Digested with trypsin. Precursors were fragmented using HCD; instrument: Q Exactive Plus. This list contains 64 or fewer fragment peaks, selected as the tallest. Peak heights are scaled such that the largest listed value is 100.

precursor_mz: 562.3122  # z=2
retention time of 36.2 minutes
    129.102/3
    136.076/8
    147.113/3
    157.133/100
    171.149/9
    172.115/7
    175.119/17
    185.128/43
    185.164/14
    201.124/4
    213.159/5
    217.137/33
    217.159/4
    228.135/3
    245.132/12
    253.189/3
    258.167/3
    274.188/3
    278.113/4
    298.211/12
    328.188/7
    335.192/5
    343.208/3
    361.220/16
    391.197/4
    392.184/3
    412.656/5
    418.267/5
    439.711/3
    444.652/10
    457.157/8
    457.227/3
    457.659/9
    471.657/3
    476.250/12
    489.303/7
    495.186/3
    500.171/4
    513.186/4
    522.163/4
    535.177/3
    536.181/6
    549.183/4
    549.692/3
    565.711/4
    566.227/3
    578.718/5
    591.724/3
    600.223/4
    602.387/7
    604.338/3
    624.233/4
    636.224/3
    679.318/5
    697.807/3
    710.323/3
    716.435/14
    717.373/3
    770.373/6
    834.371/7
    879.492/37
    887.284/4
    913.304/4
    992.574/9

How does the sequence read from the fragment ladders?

The neutral mass of the precursor (m/z 562.3122, 2+) is 1122.610 Da.

y series, C-terminal residue first, counted from water plus a proton (19.018):
y1 147.113: +128.095 = K
y ion 418.267: +271.154 = a gap (residues unknown)
y ion 489.303: +71.036 = A
y ion 602.387: +113.084 = L/I
y ion 716.435: +114.048 = N
y ion 879.492: +163.057 = Y
y ion 992.574: +113.082 = L/I
From: last y ion; to: whole peptide (MH+); difference: 131.04 = M

Reading, N- to C-terminus: MLYNLA<271.154>K (unresolved stretches are given as masses). I and L are not distinguished.

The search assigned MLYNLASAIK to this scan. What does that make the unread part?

271.154: SAI, 271.153 by calculation
The peptide's calculated mass is 1122.611 Da.

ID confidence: near certain, 99%
Annotation:
879.49 y_8
217.14 a_2
716.44 y_7
245.13 b_2
992.57 y_9
136.08 imm Y
489.30 y_5
602.39 y_6
418.27 y_4
391.20 internal LYN
129.10 y_1-H2O
147.11 y_1